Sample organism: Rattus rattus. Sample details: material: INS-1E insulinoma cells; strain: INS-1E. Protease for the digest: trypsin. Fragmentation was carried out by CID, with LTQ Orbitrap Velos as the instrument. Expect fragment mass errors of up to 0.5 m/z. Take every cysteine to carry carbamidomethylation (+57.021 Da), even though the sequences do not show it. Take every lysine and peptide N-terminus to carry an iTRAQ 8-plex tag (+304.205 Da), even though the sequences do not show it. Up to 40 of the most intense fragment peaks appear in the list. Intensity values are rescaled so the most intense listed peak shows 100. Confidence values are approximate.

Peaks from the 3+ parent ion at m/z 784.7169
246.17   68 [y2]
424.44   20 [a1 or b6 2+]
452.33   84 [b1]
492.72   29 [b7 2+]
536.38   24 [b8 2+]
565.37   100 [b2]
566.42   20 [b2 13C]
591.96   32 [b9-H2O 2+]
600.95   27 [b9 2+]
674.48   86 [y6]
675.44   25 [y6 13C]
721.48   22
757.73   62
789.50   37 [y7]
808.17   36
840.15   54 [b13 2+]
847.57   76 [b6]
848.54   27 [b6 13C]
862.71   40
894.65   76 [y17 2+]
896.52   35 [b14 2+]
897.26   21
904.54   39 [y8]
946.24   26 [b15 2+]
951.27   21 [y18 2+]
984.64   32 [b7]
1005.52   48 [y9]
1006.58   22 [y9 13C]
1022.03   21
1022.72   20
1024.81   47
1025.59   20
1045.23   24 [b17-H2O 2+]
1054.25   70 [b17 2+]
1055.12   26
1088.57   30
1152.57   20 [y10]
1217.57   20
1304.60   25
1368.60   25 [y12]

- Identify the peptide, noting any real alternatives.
  FLPGGAHSEM[Oxidation]TDDLVTDAR, almost certain

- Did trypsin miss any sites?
  There are none.

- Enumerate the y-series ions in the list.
  y2, y6, y7, y8, y9, y10, y12, y17 and y18.